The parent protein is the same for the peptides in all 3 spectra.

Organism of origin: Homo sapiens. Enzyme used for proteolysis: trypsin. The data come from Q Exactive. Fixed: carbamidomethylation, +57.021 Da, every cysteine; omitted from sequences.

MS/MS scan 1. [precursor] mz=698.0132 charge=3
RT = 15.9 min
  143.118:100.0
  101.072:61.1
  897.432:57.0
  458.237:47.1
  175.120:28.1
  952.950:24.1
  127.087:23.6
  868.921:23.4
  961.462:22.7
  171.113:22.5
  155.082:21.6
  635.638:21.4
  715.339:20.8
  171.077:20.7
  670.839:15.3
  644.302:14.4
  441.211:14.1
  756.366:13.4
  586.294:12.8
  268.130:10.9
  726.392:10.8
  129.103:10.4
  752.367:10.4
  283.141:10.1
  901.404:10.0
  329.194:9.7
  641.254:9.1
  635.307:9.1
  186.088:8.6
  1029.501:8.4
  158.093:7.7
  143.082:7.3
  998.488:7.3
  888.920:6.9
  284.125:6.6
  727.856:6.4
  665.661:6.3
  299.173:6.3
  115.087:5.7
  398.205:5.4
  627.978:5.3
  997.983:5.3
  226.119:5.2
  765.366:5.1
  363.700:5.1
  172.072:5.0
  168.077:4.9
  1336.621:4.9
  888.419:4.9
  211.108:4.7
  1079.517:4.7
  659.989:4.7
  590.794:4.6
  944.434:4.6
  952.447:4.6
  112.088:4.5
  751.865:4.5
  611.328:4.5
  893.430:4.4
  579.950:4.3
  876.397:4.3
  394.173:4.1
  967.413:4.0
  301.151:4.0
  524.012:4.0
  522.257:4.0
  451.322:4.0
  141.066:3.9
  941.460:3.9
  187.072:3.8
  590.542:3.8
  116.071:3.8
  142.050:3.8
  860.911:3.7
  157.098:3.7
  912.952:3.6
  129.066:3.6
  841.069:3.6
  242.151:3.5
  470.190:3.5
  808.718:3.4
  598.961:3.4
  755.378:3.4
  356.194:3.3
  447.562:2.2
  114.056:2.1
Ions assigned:
175.120  y1 +R
458.237  y4 +PGE
644.302  y6 +GE
715.339  y7 +A
901.404  y9 +GE
1029.501  y10 +K
727.856  y14++
756.366  y15++ +G
868.921  y17++ +PQ
897.432  y18++ +G
961.462  y19++ +Q
171.113  b2 +GI
299.173  b3 +Q
356.194  b4 +G
158.093  y1-NH3
441.211  y4-NH3
888.920  y18-NH3++
952.950  y19-NH3++
143.118  a2
127.087  internal GP-CO
129.066  internal AG
155.082  internal GP
186.088  internal QG
187.072  internal GE
226.119  internal PQ
242.151  internal IQ
283.141  internal QGP
284.125  internal GEP
301.151  internal GDK
611.328  internal PRGDKG
101.072  imm Q
112.088  imm R-NH3
Interpretation: GIQGPQGPRGDKGEAGEPGER (almost certain, 99%)

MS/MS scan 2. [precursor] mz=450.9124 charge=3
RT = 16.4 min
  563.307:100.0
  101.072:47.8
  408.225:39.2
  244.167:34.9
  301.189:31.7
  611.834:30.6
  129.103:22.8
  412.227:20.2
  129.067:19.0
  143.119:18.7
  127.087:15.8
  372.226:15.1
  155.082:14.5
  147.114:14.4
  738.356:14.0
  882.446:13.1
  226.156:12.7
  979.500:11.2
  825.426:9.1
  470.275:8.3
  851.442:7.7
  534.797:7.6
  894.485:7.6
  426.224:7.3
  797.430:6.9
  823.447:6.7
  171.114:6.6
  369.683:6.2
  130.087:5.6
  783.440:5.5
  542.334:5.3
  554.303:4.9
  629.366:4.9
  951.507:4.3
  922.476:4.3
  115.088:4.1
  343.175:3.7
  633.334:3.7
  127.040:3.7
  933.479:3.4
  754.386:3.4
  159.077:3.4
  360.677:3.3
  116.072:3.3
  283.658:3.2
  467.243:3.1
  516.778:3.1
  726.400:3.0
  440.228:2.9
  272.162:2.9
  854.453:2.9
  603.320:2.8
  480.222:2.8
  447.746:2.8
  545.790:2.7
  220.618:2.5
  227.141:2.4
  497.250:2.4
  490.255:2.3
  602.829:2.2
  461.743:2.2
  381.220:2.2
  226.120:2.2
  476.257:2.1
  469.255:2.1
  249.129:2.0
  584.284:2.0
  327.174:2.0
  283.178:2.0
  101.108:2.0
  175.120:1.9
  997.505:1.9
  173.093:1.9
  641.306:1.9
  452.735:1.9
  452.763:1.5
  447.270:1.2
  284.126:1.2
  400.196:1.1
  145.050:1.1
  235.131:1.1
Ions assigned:
147.114  y1 +K
244.167  y2 +P
301.189  y3 +G
372.226  y4 +A
542.334  y6 +GL
629.366  y7 +S
783.440  y9 +GP
470.275  y10++ +R
534.797  y11++ +E
563.307  y12++ +G
611.834  y13++ +P
408.225  y13+++
129.067  b2 +GA
226.120  b3 +P
979.500  b11
490.255  b11++
129.103  y1-H2O
130.087  y1-NH3
226.156  y2-H2O
227.141  y2-NH3
283.178  y3-H2O
554.303  y12-H2O++
602.829  y13-H2O++
603.320  y13-NH3++
101.072  a2
951.507  a11
127.087  internal PG-CO
143.119  internal GL-CO
155.082  internal PG
171.114  internal GL
284.126  internal PGE
343.175  internal GER
400.196  internal GERG
440.228  internal PGER
497.250  internal PGERG
101.108  imm K
Interpretation: GAPGERGPSGLAGPK (almost certain, 99%)

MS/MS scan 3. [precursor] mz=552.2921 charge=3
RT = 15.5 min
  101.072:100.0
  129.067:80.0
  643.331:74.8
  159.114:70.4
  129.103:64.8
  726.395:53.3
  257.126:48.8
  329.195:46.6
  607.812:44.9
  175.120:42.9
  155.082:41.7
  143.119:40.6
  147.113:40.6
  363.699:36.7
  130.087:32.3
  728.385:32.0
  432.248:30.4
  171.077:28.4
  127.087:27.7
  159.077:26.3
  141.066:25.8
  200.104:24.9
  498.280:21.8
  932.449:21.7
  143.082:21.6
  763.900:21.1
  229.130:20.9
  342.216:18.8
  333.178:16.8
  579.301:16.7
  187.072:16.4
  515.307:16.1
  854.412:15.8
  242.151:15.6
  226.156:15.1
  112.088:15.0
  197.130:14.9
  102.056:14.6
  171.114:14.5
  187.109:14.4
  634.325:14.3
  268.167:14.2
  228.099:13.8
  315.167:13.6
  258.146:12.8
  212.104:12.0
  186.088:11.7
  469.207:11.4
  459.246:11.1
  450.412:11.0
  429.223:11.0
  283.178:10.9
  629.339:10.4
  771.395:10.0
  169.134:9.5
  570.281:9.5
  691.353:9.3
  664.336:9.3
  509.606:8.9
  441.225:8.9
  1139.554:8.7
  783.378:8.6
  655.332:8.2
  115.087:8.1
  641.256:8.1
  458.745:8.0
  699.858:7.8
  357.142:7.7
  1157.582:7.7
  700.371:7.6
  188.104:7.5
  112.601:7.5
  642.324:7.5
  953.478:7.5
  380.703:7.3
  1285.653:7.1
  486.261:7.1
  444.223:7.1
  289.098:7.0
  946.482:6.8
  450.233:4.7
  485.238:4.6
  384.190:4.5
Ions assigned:
147.113  y1 +K
333.178  y3 +GE
432.248  y4 +V
380.703  y7++ +RGD
932.449  y9 +GD
579.301  y11++ +PK
607.812  y12++ +G
1285.653  y13 +A
643.331  y13++
728.385  y15++ +GI
763.900  y16++ +A
509.606  y16+++
129.067  b2 +GA
200.104  b3 +A
257.126  b4 +G
129.103  y1-H2O
130.087  y1-NH3
258.146  y2-H2O
315.167  y3-H2O
634.325  y13-H2O++
691.353  y14-NH3++
101.072  a2
229.130  a4
242.151  internal AGI
283.178  internal GPK
102.056  imm E
112.088  imm R-NH3
Interpretation: GAAGIAGPKGDRGDVGEK (almost certain, 99%)

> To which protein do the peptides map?
Collagen alpha-1(II) chain (COL2A1, P02458).

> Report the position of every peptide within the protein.
GAPGERGPSGLAGPK (528-542), GAAGIAGPKGDRGDVGEK (756-773), GIQGPQGPRGDKGEAGEPGER (1107-1127).

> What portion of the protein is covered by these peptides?
54 of 1487 residues, which is 4%.